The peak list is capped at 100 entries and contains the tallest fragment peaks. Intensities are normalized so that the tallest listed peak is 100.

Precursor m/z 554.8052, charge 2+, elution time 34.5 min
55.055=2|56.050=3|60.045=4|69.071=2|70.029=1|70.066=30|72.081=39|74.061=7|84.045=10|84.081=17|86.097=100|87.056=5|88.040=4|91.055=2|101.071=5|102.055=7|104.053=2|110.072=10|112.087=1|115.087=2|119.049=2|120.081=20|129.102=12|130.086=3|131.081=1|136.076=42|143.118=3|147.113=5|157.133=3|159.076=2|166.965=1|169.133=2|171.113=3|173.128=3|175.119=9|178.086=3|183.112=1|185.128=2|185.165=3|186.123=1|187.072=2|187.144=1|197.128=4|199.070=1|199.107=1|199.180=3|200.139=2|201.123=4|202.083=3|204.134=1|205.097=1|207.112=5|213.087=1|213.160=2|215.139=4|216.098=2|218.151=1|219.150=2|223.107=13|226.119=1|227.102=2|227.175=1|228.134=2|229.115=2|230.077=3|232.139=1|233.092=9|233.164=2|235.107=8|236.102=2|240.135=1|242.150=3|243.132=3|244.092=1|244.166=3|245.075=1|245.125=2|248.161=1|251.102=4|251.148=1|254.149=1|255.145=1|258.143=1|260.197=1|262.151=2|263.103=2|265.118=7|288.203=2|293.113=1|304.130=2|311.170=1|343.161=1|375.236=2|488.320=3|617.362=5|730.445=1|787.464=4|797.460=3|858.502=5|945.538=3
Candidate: YSAGLELLSR, very high, 99%
PTMs: none | Formula: C49H81N13O16 | Error: +3.1 ppm | Bonds covered: 9 of 9 | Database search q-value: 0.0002 | Source protein: Dysbindin (DTNBP1, Q96EV8) | Taxon: Homo sapiens | Measured neutral mass: 1107.596 Da | Order taken from the database: none
Assigned peaks:
86.10 imm. L/I
136.08 imm. Y
223.11 a2
84.05 imm. E-H2O
175.12 y1
233.09 b2-H2O
102.06 imm. E
617.36 y5
858.50 y8
251.10 b2
60.05 imm. S
787.46 y7
488.32 y4
242.15 internal AGL
945.54 y9
262.15 y2
216.10 internal SAG
375.24 y3
304.13 b3-H2O
245.13 y2-NH3
112.09 imm. R-NH3
730.45 y6

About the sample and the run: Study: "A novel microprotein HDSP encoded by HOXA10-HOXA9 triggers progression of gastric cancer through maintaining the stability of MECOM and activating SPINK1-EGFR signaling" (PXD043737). The sample comes from Homo sapiens. The peptides come from proteins digested with trypsin. Instrument: Q Exactive HF; fragmentation: HCD.